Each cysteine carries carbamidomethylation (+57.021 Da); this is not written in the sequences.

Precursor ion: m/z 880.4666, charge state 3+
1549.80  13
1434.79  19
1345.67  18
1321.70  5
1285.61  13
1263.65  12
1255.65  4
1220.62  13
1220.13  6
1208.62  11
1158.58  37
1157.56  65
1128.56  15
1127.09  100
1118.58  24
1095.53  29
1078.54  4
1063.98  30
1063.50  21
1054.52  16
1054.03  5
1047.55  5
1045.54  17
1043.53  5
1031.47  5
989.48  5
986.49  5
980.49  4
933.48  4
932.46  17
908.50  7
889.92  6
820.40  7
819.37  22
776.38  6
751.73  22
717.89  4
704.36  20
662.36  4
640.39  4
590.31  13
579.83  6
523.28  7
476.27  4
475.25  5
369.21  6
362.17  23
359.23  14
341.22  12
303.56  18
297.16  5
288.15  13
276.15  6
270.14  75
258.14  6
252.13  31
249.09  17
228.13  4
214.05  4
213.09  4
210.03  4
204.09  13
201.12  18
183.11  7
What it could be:
* ISSVPAINNRLEHLYLN[Deamidated]NNSIEK | good
* ISSVPAINNRLEHLYLNN[Deamidated]NSIEK | speculative
Intensity explained: 44%; Cleavages seen: 15 of 22; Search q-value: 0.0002; Species: Homo sapiens
Peak annotations (top candidate):
1127.09 → y19(2+)
270.14 → b3-H2O
1095.53 → y9
1118.58 → y19-NH3(2+)
819.37 → y7
704.36 → y6
201.12 → b2
1345.67 → y11
932.46 → y8
288.15 → b3
590.31 → y5
1263.65 → y22(2+)
1208.62 → y10
183.11 → b2-H2O
1220.13 → y21(2+)
258.14 → y2-H2O
369.21 → b4-H2O
276.15 → y2
986.49 → y16(2+)
1078.54 → y18(2+)
228.13 → int. IN
476.27 → y4

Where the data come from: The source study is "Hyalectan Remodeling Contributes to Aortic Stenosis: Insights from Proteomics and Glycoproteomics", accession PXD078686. The biological material was derived from Homo sapiens. Recorded for this sample: material: aortic valve leaflet; extract: 4 M guanidine hydrochloride extract (core matrisome), deglycosylated. The protease used was trypsin. Which instrument and fragmentation? Q Exactive HF and HCD.